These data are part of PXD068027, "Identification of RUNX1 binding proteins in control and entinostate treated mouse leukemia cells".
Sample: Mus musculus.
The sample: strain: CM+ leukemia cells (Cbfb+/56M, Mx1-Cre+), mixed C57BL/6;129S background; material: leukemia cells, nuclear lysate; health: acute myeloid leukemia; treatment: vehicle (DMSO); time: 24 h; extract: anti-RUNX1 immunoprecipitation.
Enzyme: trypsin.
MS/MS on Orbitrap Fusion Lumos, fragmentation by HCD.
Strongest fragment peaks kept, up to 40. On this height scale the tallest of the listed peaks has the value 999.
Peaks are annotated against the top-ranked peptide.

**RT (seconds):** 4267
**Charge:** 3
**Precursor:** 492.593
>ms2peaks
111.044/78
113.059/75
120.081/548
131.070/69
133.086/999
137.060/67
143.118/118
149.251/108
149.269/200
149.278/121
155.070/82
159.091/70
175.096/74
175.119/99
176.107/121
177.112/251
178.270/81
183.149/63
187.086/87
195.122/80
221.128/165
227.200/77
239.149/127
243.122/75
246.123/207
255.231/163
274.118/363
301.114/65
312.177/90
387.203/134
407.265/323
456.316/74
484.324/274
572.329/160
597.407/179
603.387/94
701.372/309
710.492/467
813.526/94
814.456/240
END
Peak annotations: 175.119 y1, 312.177 y2, 572.329 y4, 701.372 y5, 814.456 y6, 221.128 a2, 301.114 int EGN, 120.081 F immonium
Proposed sequence: FTEGNILEFLHR (confidence 0.90)
Modifications: none
Elemental formula: C68H102N18O19
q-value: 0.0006
Protein match: Non-SMC condensin I complex, subunit G (Ncapg, E9PWG6)
Protein positions: 276-287
Taxon: Mus musculus